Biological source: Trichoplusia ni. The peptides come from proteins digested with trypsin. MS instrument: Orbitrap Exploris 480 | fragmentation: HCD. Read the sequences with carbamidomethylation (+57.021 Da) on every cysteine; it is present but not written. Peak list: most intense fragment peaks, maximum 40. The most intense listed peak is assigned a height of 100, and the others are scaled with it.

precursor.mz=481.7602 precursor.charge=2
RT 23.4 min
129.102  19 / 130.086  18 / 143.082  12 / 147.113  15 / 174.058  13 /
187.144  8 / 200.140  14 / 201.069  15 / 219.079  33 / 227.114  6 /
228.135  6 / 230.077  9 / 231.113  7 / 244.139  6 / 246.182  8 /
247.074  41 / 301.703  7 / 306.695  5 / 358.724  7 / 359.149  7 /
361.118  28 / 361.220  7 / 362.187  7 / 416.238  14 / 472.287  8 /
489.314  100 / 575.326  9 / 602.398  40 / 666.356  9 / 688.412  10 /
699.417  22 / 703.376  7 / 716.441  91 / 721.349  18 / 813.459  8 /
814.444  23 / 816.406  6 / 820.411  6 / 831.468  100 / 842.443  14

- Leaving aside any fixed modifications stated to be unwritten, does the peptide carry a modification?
  No, there is none to report.

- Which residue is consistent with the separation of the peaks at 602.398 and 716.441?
  A difference of 114.043 is observed; it matches asparagine (N), residue mass 114.043.

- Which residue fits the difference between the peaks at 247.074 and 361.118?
  Gap of 114.044 observed, consistent with residue mass 114.043 for asparagine (N).

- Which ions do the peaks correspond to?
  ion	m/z
y1	147.113
y2	246.182
y4	489.314
y5	602.398
y5++	301.703
y6	716.441
y6++	358.724
y7	831.468
y7++	416.238
b2	247.074
b3	361.118
b7	816.406
y1-H2O	129.102
y1-NH3	130.086
y4-NH3	472.287
y6-NH3	699.417
y7-H2O	813.459
y7-NH3	814.444
a2	219.079
int NI-CO	200.140
int NI	228.135
int DN	230.077
int SR	244.139

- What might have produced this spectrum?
  MDNISRVK (almost certain)

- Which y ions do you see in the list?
  y1, y2, y4, y5, y6 and y7.

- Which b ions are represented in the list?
  b2, b3 and b7.

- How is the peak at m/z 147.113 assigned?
  m/z 147.113 is assigned as y1, that is, the last residue (K), charge 1+.